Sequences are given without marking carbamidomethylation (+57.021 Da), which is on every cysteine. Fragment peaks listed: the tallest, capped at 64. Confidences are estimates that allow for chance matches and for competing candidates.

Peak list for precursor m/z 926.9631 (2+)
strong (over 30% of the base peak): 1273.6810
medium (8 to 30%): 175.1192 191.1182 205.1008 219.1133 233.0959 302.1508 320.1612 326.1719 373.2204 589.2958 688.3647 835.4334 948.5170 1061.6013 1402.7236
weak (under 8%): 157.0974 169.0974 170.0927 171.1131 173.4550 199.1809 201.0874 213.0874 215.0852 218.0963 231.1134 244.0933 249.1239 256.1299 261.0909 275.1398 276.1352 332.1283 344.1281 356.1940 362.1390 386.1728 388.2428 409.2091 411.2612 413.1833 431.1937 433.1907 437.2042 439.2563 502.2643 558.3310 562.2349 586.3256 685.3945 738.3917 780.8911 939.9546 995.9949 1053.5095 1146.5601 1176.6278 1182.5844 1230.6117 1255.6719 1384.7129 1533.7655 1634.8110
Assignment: AFTMEPDLLFVSEPTR (prob. 99%)
Mods: none; Formula: C84H129N19O26S; Calculated mass: 1851.9077 Da; Error: +2.1 ppm; Intensity explained: 84%; Bond coverage: 13 of 15; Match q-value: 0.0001; Taxon: Fusobacterium nucleatum; Precursor neutral mass: 1851.912 Da; Stretches of unproven order: A1-F2, P14-T15
Assigned peaks: y1 = 175.12 | a2 = 191.12 | internal TM-CO = 205.10 | internal PD = 213.09 | internal TM-H2O = 215.09 | b2 = 219.11 | internal FT-H2O = 231.11 | internal TM = 233.10 | internal FT = 249.12 | internal ME = 261.09 | b3-H2O = 302.15 | b3 = 320.16 | internal PDL = 326.17 | internal TME-H2O = 344.13 | y3-NH3 = 356.19 | internal TME = 362.14 | y3 = 373.22 | b4-H2O = 433.19 | internal PDLL = 439.26 | y4 = 502.26 | b5-H2O = 562.23 | internal PDLLF = 586.33 | y5 = 589.30 | internal PDLLFV = 685.39 | y6 = 688.36 | y7 = 835.43 | y8 = 948.52 | y9 = 1061.60 | y10 = 1176.63 | y11-H2O = 1255.67 | y11 = 1273.68 | y12-H2O = 1384.71 | y12 = 1402.72 | y13 = 1533.77 | y14 = 1634.81

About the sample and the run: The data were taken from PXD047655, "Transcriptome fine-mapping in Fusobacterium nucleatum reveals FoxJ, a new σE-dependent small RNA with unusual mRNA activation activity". The sample was obtained from Fusobacterium nucleatum subsp. nucleatum ATCC 23726. Sample conditions: strain: ATCC 23726; material: cells; genome: NZ_CP028109.1. Proteins were subjected to digestion with trypsin. The spectra come from Orbitrap Fusion, and fragmentation was by HCD.